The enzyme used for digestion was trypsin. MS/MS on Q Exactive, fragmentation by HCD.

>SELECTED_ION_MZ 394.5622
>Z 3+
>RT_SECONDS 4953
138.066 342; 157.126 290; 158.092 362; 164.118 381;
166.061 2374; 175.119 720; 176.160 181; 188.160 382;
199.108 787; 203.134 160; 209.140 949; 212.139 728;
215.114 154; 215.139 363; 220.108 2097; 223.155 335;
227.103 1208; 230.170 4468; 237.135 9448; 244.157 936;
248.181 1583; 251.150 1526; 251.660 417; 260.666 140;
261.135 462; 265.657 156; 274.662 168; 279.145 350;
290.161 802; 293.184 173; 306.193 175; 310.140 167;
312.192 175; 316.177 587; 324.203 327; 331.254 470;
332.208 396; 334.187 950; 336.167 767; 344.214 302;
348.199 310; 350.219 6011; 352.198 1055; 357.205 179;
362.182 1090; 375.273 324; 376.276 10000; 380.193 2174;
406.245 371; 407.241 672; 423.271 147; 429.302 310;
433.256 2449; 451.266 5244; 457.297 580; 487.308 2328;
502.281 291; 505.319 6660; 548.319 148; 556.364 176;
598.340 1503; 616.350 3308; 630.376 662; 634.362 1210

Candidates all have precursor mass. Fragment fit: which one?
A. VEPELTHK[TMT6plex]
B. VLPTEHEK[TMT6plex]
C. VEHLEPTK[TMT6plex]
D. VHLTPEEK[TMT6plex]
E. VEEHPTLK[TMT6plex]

Answer: D
Matched b and y ions by option: 1 for A, 2 for B, 1 for C, 8 for D and 1 for E.

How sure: high
Interpreted peaks: TP internal 199.108, a2 209.140, LT internal 215.139, HL-CO internal 223.155, PE internal 227.103, cleaved tag 230.170, b2 237.135, y2-H2O 2+ 244.157, HL internal 251.150, b5-H2O 2+ 265.657, b5 2+ 274.662, LTP internal 312.192, b3-H2O 332.208, HLT-H2O internal 334.187, b3 350.219, HLT internal 352.198, y4-H2O 2+ 357.205, y1 376.276, a4 423.271, b4-H2O 433.256, b4 451.266, y2-H2O 487.308, y2 505.319, b5 548.319, y3-H2O 616.350, y3 634.362